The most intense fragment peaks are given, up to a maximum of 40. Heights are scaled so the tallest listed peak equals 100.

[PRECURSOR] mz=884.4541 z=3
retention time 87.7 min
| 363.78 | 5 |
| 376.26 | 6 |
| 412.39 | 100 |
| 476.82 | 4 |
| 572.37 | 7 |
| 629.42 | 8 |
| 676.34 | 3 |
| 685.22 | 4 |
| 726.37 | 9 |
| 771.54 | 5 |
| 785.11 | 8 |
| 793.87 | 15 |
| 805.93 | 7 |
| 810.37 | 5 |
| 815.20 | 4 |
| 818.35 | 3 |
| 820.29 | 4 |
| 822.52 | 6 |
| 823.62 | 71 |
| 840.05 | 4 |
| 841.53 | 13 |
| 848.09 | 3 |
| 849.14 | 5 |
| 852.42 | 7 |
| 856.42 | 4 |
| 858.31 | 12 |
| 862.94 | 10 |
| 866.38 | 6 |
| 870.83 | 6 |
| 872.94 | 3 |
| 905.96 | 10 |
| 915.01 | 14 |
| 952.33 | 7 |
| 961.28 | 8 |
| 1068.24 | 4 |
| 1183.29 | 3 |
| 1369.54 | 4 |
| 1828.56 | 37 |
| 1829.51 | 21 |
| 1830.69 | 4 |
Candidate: (ac)-AEPLK(tmt)EEDGEDGSAEPPGPVK(tmt) - almost certain
Modified residues: acetylation on the N-terminus, a TMT 6/10/11-plex tag on K5 and a TMT 6/10/11-plex tag on K21 | Chemical formula: C109[13C]8H185N25[15N]2O42 | Error: +0.9 ppm | Bond coverage: 9 of 20 | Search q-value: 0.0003 | Organism: Homo sapiens | Neutral mass: 2650.340 Da
Marked peaks: y5++ = 363.78 | y1 = 376.26 | y6++ = 412.39 | y7++ = 476.82 | y3 = 572.37 | y4 = 629.42 | b10-H2O++ = 676.34 | b10++ = 685.22 | y5 = 726.37 | b13-H2O++ = 805.93 | b5 = 810.37 | b13++ = 815.20 | y6 = 823.62 | b14-H2O++ = 841.53 | y15-H2O++ = 848.09 | b15-H2O++ = 905.96 | b15++ = 915.01 | y7 = 952.33 | b10 = 1369.54 | b15 = 1828.56 | b15 M+1 = 1829.51

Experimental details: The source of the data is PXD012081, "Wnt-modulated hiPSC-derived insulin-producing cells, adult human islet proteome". Sample origin: Homo sapiens. Recorded for this sample: run type: fraction series; material: hiPSC-derived pancreatic endocrine cells and adult pancreatic islets (mixed in TMT pool); extract: basic pH reversed-phase peptide fraction. The sample was digested using trypsin. Fragmentation by CID; spectra measured on Orbitrap Fusion. Expect fragment mass errors of up to 0.5 m/z.